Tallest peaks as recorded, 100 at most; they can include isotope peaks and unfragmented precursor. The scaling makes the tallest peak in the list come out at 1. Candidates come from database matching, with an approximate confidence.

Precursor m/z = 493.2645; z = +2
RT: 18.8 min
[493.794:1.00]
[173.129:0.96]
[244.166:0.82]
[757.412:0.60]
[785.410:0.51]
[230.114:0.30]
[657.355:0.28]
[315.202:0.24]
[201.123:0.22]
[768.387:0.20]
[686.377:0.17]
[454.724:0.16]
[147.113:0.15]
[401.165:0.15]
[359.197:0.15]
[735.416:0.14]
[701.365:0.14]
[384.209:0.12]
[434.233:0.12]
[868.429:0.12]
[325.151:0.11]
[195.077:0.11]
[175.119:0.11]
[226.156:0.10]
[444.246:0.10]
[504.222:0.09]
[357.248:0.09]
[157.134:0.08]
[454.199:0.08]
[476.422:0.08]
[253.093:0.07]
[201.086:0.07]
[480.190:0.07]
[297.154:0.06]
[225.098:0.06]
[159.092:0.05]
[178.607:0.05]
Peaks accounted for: y1 +K 147.113 | y2 +P 244.166 | y3 +A 315.202 | y4 +E 444.246 | y6 +NV 657.355 | y7 +Q 785.410 | b2 +SL 201.123 | y2-H2O 226.156 | y7-NH3 768.387 | y7-H2O(2+) 384.209 | a2 173.129 | EA internal 201.086
Hits:
#1 SLQNVEAPK, probable
Intensity explained: 48%; Bond coverage: 6 of 8; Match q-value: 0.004; Order not shown by the fragments: S1-L2, N4-V5

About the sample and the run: Biological source: Arabidopsis thaliana. Protease for the digest: trypsin.